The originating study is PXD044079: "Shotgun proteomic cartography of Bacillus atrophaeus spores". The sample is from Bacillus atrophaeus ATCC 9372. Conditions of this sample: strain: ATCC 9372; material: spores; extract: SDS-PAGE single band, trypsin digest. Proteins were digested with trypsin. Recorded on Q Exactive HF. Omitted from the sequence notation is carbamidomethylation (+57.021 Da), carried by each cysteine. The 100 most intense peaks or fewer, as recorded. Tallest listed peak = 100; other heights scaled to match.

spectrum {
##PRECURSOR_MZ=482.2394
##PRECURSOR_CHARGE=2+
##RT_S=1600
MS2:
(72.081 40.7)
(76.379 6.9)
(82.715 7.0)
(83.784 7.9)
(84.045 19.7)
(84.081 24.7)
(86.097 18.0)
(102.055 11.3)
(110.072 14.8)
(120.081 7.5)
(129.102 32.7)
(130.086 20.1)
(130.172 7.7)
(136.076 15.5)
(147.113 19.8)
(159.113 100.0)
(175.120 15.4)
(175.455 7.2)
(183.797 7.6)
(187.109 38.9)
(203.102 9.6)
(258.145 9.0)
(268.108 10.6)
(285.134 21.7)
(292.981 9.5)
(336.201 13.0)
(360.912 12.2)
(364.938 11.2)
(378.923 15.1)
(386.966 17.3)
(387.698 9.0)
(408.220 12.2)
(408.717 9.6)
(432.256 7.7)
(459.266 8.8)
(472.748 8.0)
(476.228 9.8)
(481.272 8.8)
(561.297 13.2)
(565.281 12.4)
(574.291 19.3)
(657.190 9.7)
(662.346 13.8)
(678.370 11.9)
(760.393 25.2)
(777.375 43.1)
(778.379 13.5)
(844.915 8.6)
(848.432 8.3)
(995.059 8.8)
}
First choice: SVDTESVAR (99%)
PTMs: none | Error: -2.7 ppm | Bond coverage: 5 of 8 | Neutral mass: 962.464 Da | Order taken from the database: S1-V2, S6-A8
Peaks accounted for: {"72.081": "imm. V", "84.045": "imm. E-H2O", "102.055": "imm. E", "159.113": "a_2", "175.120": "y_1", "187.109": "b_2", "258.145": "internal SVA", "432.256": "y_4", "561.297": "y_5", "662.346": "y_6", "777.375": "y_7", "778.379": "y_7+i"}